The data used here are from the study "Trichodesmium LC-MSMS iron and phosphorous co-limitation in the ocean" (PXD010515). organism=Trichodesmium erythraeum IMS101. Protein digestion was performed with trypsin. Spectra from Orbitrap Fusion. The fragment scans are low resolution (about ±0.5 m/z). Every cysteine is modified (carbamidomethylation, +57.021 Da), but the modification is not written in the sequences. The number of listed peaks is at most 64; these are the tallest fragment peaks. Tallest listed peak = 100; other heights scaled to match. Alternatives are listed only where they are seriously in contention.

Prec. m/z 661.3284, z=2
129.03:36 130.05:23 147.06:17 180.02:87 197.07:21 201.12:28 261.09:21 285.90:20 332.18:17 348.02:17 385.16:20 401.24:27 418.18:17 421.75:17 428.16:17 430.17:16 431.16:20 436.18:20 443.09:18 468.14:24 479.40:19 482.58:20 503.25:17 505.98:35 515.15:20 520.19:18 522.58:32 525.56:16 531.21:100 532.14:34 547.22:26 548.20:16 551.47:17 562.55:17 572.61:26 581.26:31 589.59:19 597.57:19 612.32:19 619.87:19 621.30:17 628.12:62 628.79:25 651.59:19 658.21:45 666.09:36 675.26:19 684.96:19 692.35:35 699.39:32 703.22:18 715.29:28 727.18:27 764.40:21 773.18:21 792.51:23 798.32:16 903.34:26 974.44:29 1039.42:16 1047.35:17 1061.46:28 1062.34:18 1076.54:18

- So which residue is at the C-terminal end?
  Lysine (K).

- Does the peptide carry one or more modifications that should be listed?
  Yes, list oxidation on M2.

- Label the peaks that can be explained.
  - 531.21: y5
- 129.03: y1-H2O
- 532.14: y5 13C
- 974.44: y9
- 1061.46: y10
- 261.09: b2
- 773.18: y7 or b7-H2O
- 1076.54: b10
- 1062.34: y10 13C
- 147.06: y1
- 348.02: b3

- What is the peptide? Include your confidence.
  LM(+15.99)SSNLEPGMVK
How sure: very high

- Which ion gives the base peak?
  Ion y5 is the peak at m/z 531.21: the last 5 residues (PGMVK), charge 1+.

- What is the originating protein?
  Beta-Ig-H3/fasciclin (Tery_3373, Q10Z49), residues 136 to 147.

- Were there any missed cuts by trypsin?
  No missed cleavages.

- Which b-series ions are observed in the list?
  b2, b3 and b10.